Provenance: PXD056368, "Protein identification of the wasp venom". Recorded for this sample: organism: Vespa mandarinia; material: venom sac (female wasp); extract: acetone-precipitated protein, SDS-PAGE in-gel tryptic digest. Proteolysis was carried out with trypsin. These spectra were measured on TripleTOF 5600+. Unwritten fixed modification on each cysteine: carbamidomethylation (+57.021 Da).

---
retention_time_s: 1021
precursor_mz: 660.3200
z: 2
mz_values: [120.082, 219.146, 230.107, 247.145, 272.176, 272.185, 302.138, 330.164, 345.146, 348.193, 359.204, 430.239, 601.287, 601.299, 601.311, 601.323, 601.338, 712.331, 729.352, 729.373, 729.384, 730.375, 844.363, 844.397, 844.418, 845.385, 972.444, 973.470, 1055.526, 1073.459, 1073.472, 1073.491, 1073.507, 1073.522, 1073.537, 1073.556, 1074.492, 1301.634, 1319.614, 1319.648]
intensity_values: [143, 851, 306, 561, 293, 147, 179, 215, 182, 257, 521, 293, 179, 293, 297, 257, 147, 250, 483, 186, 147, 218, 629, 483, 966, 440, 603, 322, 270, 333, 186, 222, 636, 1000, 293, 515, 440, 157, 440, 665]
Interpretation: FVTQDQGNASPR [very high, 99%]
Share of listed intensity explained: 33%
Measured neutral mass: 1318.625 Da
Order taken from the database: F1-V2, G7-N8, P11-R12
Assigned peaks: 219.146 a2+, 972.444 y9+, 247.145 b2+, 359.204 y3+, 844.397 y8+, 272.176 y2+, 430.239 y4+, 601.299 y6+, 348.193 b3+, 712.331 y7-NH3+, 1073.491 y10+, 729.373 y7+, 120.082 imm(F)